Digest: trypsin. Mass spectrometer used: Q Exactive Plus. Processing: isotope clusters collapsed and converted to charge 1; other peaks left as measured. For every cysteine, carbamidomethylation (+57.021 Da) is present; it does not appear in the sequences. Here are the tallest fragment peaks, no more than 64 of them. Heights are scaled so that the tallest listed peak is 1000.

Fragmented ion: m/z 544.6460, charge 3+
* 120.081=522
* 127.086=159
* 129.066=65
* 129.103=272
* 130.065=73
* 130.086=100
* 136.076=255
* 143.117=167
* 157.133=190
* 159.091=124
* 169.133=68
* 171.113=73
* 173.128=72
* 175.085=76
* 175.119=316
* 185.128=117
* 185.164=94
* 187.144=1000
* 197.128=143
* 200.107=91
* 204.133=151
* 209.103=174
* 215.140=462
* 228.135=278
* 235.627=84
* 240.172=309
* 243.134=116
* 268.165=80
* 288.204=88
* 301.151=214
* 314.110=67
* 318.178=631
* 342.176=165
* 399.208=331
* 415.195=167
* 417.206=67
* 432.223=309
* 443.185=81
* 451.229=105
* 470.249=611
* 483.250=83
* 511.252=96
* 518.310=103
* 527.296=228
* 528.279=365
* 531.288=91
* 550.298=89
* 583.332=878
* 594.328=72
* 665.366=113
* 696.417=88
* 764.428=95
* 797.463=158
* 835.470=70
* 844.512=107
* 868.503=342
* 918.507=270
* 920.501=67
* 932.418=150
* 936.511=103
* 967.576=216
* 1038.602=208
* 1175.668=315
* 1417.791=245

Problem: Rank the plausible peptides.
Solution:
* TILEHAVATLLAHSR (prob. 99%)

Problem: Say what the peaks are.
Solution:
143.12  int(AV-CO)
157.13  int(LA-CO)
171.11  int(AV)
175.12  y1
185.13  int(LA)
187.14  a2
197.13  b2-H2O
200.11  y3^2+
209.10  int(HA)
215.14  b2
235.63  y4^2+
243.13  int(LE)
399.21  y3
451.23  int(LEHA)
470.25  y4
583.33  y5
594.33  b5
665.37  b6
696.42  y6
764.43  b7
797.46  y7
835.47  b8
868.50  y8
918.51  b9-H2O
936.51  b9
967.58  y9
1038.60  y10
1175.67  y11
1417.79  y13

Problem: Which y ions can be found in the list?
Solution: y1, y3, y4, y5, y6, y7, y8, y9, y10, y11 and y13.